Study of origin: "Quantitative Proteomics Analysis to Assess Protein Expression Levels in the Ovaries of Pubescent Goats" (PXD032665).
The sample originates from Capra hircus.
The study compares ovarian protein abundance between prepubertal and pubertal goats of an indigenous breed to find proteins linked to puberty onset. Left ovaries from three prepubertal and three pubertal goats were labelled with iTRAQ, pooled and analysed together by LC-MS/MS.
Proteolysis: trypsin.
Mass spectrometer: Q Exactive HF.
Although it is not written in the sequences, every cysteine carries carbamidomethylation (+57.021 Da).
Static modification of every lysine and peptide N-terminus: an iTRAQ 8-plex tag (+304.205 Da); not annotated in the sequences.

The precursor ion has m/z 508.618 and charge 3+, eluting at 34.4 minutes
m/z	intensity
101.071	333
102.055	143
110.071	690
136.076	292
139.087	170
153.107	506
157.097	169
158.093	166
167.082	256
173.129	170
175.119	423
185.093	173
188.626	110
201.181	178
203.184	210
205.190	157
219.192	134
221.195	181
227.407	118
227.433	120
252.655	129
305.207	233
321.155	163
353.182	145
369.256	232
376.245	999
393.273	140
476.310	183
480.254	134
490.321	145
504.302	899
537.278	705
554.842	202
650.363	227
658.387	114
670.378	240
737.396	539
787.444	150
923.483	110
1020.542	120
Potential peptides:
1) AQPSVSLGAAYR	0.99
Modified residues: only the fixed ones; Molecular formula: C60[13C]7H110N19[15N]O20; Calculated mass: 1522.8410 Da; Share of listed intensity explained: 58%; Bond coverage: 8 of 11; Measured neutral mass: 1522.832 Da; Order taken from the database: S4-V5, A9-Y11
Marked peaks:
  101.07 immonium Q
  136.08 immonium Y
  157.10 int PS-CO
  158.09 y1-NH3+
  167.08 int PS-H2O
  175.12 y1+
  185.09 int PS
  321.16 y2-NH3+
  376.25 b1+
  476.31 a2+
  480.25 y4+
  504.30 b2+
  537.28 y5+
  650.36 y6+
  670.38 b4-H2O+
  737.40 y7+
  923.48 y9+
  1020.54 y10+